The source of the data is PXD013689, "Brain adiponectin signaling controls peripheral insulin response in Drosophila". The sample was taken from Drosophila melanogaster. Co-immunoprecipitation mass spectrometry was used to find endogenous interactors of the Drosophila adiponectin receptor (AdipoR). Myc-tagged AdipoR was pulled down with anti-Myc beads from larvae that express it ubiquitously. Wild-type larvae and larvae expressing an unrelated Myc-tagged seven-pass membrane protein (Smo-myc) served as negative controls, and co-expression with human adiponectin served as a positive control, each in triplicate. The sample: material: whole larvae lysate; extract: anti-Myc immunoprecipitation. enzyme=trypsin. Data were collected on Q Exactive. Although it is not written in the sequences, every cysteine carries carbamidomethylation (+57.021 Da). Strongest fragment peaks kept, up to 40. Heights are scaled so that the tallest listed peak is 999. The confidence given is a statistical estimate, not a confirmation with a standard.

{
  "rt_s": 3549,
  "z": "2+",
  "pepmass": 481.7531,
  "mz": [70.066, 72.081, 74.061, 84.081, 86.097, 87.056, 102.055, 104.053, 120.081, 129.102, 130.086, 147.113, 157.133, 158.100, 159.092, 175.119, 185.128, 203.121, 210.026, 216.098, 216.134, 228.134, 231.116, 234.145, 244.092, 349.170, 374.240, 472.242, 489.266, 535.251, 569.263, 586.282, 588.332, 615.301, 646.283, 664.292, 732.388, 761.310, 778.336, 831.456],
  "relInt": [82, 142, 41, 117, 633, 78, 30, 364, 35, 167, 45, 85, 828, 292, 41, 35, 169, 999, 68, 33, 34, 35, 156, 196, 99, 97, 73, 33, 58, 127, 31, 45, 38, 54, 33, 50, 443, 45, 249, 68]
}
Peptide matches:
- MVGSVDNLK, probability 99%
Molecular formula: C40H71N11O14S | Theoretical neutral mass: 961.4903 Da | Mass error: +1.4 ppm | Bond coverage: 6 of 8 | Protein: LD37516p (Dmel\CG11771, Q9VC06) | Protein positions: 327-335 | Species: Drosophila melanogaster | Measured neutral mass: 961.492 Da | Order not fixed by the main ion series: G3-S4, N7-L8
Peaks accounted for:
* 147.11 = y1+ +K
* 374.24 = y3+ +NL
* 489.27 = y4+ +D
* 588.33 = y5+ +V
* 732.39 = y7+ +GS
* 831.46 = y8+ +V
* 231.12 = b2+ +MV
* 129.10 = y1-H2O+
* 130.09 = y1-NH3+
* 472.24 = y4-NH3+
* 203.12 = a2+
* 228.13 = internal NL
* 72.08 = Imm-V
* 84.08 = Imm-K-NH3
* 86.10 = Imm-L/I
* 87.06 = Imm-N
* 104.05 = Imm-M
Likely co-fragmented peptide: ALNEWDSK, charge 2, m/z 481.73; its peaks: b2+ 185.13, y2+ 234.15, y3+ 349.17, y4+ 535.25, y5+ 664.29, y6+ 778.34